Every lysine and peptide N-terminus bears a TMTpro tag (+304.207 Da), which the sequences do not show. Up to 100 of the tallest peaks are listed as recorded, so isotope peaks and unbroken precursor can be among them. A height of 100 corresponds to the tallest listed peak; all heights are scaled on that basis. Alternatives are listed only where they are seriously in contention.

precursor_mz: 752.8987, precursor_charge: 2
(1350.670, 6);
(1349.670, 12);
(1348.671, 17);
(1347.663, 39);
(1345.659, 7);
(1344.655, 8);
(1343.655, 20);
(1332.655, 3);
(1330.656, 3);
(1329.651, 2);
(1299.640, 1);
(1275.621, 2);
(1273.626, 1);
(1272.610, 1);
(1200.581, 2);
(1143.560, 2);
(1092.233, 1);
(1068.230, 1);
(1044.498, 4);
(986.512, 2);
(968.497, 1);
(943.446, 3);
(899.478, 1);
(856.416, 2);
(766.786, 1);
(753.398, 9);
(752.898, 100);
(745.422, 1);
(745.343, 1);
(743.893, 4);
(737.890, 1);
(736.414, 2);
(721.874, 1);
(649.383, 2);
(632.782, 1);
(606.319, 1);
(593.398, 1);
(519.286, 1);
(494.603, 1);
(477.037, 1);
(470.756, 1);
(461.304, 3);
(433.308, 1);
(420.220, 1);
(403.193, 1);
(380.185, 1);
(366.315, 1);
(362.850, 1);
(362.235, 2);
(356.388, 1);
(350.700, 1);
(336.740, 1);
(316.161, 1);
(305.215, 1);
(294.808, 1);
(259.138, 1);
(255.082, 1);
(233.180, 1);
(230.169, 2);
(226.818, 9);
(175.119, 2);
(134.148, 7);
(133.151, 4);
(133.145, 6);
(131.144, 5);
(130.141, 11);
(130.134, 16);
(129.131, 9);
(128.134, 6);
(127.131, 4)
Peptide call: GVTSSYSVSGTR [almost certain, 99%]
Modifications: only the fixed ones | Formula: C57[13C]7H106N16[15N]2O23 | Theoretical neutral mass: 1503.7854 Da | Precursor error: -1.7 ppm | Share of listed intensity explained: 58% | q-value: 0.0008 | Protein: Uncharacterized protein (Bd1743, Q6MM95) | Order not fixed by the main ion series: S9-T11
Interpreted peaks: y1 175.119; y4 420.220; y5 519.286; y6 606.319; y8 856.416; y9 943.446; y10 1044.498; y11 1143.560; b1 362.235; b2 461.304; b4 649.383; b5 736.414; b6 899.478; b7 986.512; y2-NH3 259.138; y3-NH3 316.161; y4-NH3 403.193; b7-H2O 968.497; a2 433.308; p-H2O 2+ 743.893; p 2+ 752.898; tag ion 305.215; reporter ion 127.131; reporter ion 128.134; reporter ion 129.131; reporter ion 130.134; reporter ion 130.141; reporter ion 131.144; reporter ion 133.145; reporter ion 133.151; reporter ion 134.148; p 2+ iso1 753.398

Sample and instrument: The sample material stems from Bdellovibrio bacteriovorus HD100. The sample: strain: HD100 and K-12 MG1655; material: cell pellet; genotype: wild type; medium: Ca/HEPES buffer. The protease here was trypsin. Spectrometer: Orbitrap Fusion Lumos.